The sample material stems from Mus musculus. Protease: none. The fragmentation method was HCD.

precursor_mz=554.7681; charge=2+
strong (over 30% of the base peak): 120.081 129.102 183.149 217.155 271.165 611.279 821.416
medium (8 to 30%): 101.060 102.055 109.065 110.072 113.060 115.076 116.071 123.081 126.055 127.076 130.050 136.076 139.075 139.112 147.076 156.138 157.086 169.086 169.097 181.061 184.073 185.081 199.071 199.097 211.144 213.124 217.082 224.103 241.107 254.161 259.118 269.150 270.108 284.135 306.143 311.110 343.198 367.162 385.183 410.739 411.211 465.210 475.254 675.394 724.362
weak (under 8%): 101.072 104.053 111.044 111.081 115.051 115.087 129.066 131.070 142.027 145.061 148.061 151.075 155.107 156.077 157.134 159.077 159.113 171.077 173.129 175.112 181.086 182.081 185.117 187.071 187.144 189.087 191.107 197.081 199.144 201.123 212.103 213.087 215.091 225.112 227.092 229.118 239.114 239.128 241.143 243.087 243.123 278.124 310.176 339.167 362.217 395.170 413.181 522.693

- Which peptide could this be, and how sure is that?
  ESAPLPETHQ
Probability correct: 99%

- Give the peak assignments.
  Imm-Q at 101.072; a(1) at 102.055; Imm-H at 110.072; y(1)-H2O at 129.066; y(1)-NH3 at 130.050; y(1) at 147.076; a(2) at 189.087; b(2)-H2O at 199.071; b(2) at 217.082; b(3)-H2O at 270.108; y(2) at 284.135; y(5)++ at 306.143; b(4)-H2O at 367.162; y(3) at 385.183; y(7)++ at 411.211; internal-PETH at 465.210; y(5) at 611.279; y(7) at 821.416

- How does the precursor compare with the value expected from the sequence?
  Calculated m/z: 554.7671; error: +1.8 ppm.

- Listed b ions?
  b2.

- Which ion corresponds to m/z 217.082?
  Ion: b(2). m/z: 217.082. Corresponds to the first 2 residues (ES), charge 1+.

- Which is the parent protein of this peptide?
  Neurosecretory protein VGF (Vgf, Q0VGU4), residues 240 to 249.